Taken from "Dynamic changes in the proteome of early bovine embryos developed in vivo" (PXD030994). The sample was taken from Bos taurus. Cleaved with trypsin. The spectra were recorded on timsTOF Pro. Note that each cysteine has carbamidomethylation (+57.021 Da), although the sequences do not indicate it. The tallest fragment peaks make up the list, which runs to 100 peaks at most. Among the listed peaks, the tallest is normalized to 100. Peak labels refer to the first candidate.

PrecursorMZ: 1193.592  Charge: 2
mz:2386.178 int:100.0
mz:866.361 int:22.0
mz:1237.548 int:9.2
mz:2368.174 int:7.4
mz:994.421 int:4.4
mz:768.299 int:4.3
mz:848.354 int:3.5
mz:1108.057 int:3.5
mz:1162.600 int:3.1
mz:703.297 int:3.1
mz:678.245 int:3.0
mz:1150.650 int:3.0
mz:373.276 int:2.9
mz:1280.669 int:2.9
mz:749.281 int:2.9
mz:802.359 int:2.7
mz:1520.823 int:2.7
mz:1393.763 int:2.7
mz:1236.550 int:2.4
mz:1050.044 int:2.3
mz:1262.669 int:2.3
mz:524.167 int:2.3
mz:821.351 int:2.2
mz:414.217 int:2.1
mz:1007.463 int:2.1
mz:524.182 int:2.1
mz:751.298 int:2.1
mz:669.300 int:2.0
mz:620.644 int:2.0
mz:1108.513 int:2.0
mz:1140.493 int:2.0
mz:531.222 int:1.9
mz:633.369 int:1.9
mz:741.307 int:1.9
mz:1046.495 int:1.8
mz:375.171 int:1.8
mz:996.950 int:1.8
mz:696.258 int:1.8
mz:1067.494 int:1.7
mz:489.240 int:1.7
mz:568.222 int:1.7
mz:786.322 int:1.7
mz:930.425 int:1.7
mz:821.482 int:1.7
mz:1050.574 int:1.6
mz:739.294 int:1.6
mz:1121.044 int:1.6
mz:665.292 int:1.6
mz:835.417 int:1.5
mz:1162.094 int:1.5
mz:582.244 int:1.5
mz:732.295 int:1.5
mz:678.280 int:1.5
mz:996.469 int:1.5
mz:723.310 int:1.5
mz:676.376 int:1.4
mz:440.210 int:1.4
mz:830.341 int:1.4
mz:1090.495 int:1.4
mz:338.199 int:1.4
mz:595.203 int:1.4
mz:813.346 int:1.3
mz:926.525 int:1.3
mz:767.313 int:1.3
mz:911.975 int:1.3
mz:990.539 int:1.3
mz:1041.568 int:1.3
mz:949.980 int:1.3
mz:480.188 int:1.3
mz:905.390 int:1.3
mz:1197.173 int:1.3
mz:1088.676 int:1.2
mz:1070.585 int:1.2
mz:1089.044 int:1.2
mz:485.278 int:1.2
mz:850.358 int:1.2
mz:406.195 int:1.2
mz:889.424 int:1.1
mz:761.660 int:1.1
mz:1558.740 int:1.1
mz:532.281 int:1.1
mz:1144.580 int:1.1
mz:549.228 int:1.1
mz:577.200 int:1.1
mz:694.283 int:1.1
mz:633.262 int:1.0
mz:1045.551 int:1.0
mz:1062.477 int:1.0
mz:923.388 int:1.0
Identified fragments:
373.276 → y3
406.195 → YEL internal
531.222 → b6-H2O
549.228 → b6
665.292 → PQFYE internal
678.245 → b7-H2O
696.258 → b7
703.297 → b8-CH4SO
749.281 → b8-H2O
767.313 → b8
848.354 → b9-H2O
866.361 → b9
905.390 → b10-H2O
923.388 → b10
930.425 → b11-CH4SO
994.421 → b11
1050.044 → y19++
1150.650 → y9
1236.550 → b13
1262.669 → y10-NH3
1520.823 → y13
2386.178 → precursor
Top hit: TADGGFM[Oxidation]AVGAIEPQFYELLIK
Posterior probability: 90%
PTMs: oxidation on M7 | Chemical formula: C110H168N24O33S | Monoisotopic mass: 2385.1926 Da | Intensity explained: 57% | Backbone bonds with an ion: 9 of 21 | Measured neutral mass: 2385.169 Da | Stretches of unproven order: T1-D3, G4-F6, I12-E13, P14-L19, L20-K22